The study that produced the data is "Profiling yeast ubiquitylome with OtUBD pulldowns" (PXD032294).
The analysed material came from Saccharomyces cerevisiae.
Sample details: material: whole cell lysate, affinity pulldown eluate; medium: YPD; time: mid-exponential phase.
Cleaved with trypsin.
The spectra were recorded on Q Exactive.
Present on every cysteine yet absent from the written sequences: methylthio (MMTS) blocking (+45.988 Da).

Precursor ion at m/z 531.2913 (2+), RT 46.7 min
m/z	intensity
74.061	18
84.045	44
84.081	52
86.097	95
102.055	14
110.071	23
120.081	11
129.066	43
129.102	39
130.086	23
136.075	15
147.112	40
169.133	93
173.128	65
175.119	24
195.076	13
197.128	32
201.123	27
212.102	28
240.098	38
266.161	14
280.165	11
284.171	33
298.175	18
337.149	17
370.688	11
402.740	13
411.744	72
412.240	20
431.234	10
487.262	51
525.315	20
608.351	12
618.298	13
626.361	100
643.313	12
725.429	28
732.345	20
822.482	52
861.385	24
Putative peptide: (pyro)-QQPVTLQHK, near certain, 99%
PTMs: cyclisation to pyroglutamate on the N-terminus
Elemental formula: C47H76N14O14
Calculated mass: 1060.5665 Da
Precursor mass error: +1.4 ppm
Backbone bonds with an ion: 6 of 8
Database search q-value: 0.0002
Protein match: Nucleoporin NUP170 (NUP170, P38181)
Protein positions: 567-575
Stretches of unproven order: Q1-Q2, L6-Q7
What each peak is:
| m/z | ion |
|---|---|
| 74.061 | imm T |
| 84.045 | a1 |
| 84.081 | imm K-NH3 |
| 86.097 | imm L/I |
| 110.071 | imm H |
| 129.102 | y1-H2O |
| 130.086 | y1-NH3 |
| 147.112 | y1 |
| 169.133 | internal-PV-CO |
| 173.128 | internal-VT-CO |
| 197.128 | internal-PV |
| 201.123 | internal-VT |
| 212.102 | a2 |
| 240.098 | b2 |
| 266.161 | y2-H2O |
| 280.165 | internal-PVT-H2O |
| 284.171 | y2 |
| 298.175 | internal-PVT |
| 337.149 | b3 |
| 402.740 | y7-H2O++ |
| 411.744 | y7++ |
| 525.315 | y4 |
| 608.351 | y5-H2O |
| 626.361 | y5 |
| 725.429 | y6 |
| 822.482 | y7 |